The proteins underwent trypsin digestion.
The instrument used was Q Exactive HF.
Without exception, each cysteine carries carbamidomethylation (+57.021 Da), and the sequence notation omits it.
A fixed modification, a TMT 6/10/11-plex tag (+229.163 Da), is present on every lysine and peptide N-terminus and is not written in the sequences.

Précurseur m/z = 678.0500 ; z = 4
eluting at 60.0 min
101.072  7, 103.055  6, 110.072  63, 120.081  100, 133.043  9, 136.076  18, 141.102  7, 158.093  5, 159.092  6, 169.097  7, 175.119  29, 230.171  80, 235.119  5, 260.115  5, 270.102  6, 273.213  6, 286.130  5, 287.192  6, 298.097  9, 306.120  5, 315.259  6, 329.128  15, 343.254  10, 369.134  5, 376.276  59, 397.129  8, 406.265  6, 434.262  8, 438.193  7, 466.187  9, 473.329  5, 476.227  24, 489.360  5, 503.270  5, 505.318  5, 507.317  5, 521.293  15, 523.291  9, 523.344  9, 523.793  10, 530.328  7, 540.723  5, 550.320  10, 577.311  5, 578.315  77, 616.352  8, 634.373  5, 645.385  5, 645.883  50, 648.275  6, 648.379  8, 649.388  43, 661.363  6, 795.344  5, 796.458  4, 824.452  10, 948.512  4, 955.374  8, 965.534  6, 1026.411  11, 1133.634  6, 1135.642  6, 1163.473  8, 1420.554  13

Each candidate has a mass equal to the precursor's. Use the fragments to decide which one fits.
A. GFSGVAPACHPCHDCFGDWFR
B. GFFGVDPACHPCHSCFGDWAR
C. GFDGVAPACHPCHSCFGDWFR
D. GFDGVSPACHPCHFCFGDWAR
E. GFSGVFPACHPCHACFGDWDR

The answer is GFSGVFPACHPCHACFGDWDR, option E.

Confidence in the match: 99%
Explained peaks:
imm. H: 110.07
imm. F: 120.08
imm. C(cam): 133.04
int PA-CO: 141.10
y1-NH3: 158.09
imm. W: 159.09
int PA: 169.10
y1: 175.12
whole tag: 230.17
int HP: 235.12
int CH-CO: 270.10
b1: 287.19
int CH: 298.10
int PAC: 329.13
int ACH: 369.13
a2: 406.27
b2: 434.26
int PACH: 466.19
y3: 476.23
b3: 521.29
a4: 550.32
b4: 578.32
y5: 648.28
y6: 795.34
a6: 796.46
b6: 824.45
y7: 955.37
y8: 1026.41
y9: 1163.47
y11: 1420.55